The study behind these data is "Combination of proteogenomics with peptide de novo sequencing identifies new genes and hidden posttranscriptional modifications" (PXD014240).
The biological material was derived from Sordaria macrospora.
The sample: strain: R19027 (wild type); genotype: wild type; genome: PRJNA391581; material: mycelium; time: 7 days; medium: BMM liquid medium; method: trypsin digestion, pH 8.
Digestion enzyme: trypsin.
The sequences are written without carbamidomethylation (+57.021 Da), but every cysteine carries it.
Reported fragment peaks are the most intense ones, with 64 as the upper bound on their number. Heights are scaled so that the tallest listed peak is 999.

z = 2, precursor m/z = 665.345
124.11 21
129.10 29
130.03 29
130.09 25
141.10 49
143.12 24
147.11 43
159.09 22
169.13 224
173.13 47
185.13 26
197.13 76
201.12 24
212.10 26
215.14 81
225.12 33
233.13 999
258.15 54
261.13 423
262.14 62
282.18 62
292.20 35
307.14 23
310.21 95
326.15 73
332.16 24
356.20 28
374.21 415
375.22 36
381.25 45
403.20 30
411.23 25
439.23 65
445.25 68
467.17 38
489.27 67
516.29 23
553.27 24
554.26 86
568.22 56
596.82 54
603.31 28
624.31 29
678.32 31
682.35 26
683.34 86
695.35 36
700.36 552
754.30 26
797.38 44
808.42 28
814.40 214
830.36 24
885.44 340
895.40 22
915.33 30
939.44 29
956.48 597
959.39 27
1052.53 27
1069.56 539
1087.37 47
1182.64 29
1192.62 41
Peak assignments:
m/z 147.11: y1 +K
m/z 262.14: y2 +D
m/z 375.22: y3 +I
m/z 489.27: y4 +N
m/z 603.31: y5 +N
m/z 700.36: y6 +P
m/z 814.40: y7 +N
m/z 885.44: y8 +A
m/z 956.48: y9 +A
m/z 1069.56: y10 +L
m/z 1182.64: y11 +I
m/z 261.13: b2 +M[Oxidation]I
m/z 374.21: b3 +L
m/z 445.25: b4 +A
m/z 516.29: b5 +A
m/z 129.10: y1-H2O
m/z 130.09: y1-NH3
m/z 682.35: y6-H2O
m/z 683.34: y6-NH3
m/z 797.38: y7-NH3
m/z 939.44: y9-NH3
m/z 1052.53: y10-NH3
m/z 197.13: b2-CH4SO
m/z 310.21: b3-CH4SO
m/z 356.20: b3-H2O
m/z 381.25: b4-CH4SO
m/z 233.13: a2
m/z 185.13: int(LA)
m/z 212.10: int(NP)
m/z 326.15: int(NPN)
m/z 439.23: int(PNNI)
m/z 554.26: int(PNNID)
Assignment: M[Oxidation]ILAANPNNIDK
Certainty: very strong
Lower-ranked matches: none in contention
Formula: C56H96N16O19S
Backbone bonds with an ion: 11 of 11
Source protein: Inositol-1-monophosphatase (SMACR_00999, A0A8S8ZN28)
Taxon: Sordaria macrospora
Neutral mass: 1328.675 Da
Order not shown by the fragments: none